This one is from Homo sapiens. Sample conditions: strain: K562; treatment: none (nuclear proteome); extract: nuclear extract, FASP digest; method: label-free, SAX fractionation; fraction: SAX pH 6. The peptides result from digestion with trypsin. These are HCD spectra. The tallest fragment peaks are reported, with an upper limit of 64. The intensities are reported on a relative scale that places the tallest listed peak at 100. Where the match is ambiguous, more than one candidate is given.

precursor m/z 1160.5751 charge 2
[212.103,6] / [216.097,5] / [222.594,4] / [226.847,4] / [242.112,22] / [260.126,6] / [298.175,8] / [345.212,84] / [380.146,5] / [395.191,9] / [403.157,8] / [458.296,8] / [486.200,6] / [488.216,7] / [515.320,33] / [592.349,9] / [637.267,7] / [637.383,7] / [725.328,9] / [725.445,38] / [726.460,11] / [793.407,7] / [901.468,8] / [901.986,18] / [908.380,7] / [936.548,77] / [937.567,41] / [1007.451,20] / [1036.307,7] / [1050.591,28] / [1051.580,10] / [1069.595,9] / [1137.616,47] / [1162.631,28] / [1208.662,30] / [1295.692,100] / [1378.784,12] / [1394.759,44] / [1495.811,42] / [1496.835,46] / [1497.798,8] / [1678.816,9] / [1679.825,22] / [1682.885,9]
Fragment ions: {"345.212": "y3", "458.296": "y4", "515.320": "y5", "936.548": "y9", "1050.591": "y10", "1137.616": "y11", "1208.662": "y12", "1295.692": "y13", "1394.759": "y14", "1495.811": "y15", "260.126": "b3", "242.112": "b3-H2O", "908.380": "b8-H2O", "1007.451": "b9-H2O", "212.103": "int NP", "380.146": "int YTD", "403.157": "int TDW"}
Candidate sequences: {"TSAYTDWTVSASNPNPLGLPTK": 0.99}
Molecular formula: C103H158N26O35; Calculated mass: 2319.1383 Da; Error: -1.1 ppm; Share of listed intensity explained: 61%; Backbone bonds with an ion: 11 of 21; Protein: Zinc finger protein 40 (HIVEP1, P15822); Protein positions: 1962-1983; Organism: Homo sapiens; Measured neutral mass: 2319.136 Da